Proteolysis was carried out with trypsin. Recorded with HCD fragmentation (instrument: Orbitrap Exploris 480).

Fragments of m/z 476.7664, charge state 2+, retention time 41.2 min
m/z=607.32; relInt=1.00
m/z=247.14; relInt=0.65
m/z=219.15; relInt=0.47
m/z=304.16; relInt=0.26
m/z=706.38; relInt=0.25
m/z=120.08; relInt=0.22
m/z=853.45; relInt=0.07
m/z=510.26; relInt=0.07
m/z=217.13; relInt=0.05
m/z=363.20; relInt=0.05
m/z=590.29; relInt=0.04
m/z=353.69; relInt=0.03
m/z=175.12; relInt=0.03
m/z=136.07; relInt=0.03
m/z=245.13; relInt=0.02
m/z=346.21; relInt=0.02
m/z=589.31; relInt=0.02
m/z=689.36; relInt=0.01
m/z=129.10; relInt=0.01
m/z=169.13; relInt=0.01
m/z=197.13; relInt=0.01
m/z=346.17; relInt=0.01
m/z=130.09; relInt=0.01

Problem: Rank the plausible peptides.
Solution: VFVPFSTR (99%)

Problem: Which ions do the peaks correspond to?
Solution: 175.12 [y(1)]; 363.20 [y(3)]; 510.26 [y(4)]; 607.32 [y(5)]; 304.16 [y(5)(2+)]; 706.38 [y(6)]; 353.69 [y(6)(2+)]; 853.45 [y(7)]; 247.14 [b(2)]; 346.21 [b(3)]; 346.17 [y(3)-NH3]; 589.31 [y(5)-H2O]; 590.29 [y(5)-NH3]; 689.36 [y(6)-NH3]; 219.15 [a(2)]; 169.13 [internal VP-CO]; 197.13 [internal VP]; 217.13 [internal PF-CO]; 245.13 [internal PF]; 120.08 [imm(F)]